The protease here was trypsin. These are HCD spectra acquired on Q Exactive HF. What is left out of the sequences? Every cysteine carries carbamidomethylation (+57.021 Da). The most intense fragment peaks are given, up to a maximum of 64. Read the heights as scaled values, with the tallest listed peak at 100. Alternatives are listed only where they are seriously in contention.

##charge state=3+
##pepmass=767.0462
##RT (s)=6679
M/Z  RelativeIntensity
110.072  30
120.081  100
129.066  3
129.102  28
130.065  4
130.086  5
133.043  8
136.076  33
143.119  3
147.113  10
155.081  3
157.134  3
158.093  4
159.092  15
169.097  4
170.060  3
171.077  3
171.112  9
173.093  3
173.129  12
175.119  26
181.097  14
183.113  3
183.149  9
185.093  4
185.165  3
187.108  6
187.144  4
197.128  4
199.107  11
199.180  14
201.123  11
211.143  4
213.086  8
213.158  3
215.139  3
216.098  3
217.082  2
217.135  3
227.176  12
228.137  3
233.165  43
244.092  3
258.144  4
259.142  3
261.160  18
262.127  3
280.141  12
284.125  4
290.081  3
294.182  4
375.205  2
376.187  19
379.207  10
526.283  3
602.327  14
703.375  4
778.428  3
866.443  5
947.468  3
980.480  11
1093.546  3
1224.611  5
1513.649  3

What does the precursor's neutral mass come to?
That works out to 2298.117 Da: (m/z − 1.00728) × 3.

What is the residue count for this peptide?
Peptide length = 19 residues.

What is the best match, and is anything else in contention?
FIDVPTLCEMLNYTPSKDR, 0.99

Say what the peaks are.
imm. F (120.081) | a2 (233.165) | imm. Y (136.076) | y1 (175.119) | b3 (376.187) | b2 (261.160) | y5 (602.327) | internal-PT-H2O (181.097) | y8 (980.480) | internal-PT (199.107) | internal-PT-CO (171.112) | imm. C(cam) (133.043) | y7 (866.443) | y10 (1224.611) | internal-PS (185.093) | internal-VP (197.128) | y6 (703.375) | internal-TL-CO (187.144) | y1-NH3 (158.093) | internal-CE (290.081) | internal-TL (215.139)

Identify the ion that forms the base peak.
m/z: 120.081 | Ion: imm. F | Description: the immonium ion of phenylalanine

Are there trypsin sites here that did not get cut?
1 missed, following K17.

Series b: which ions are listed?
b2 and b3.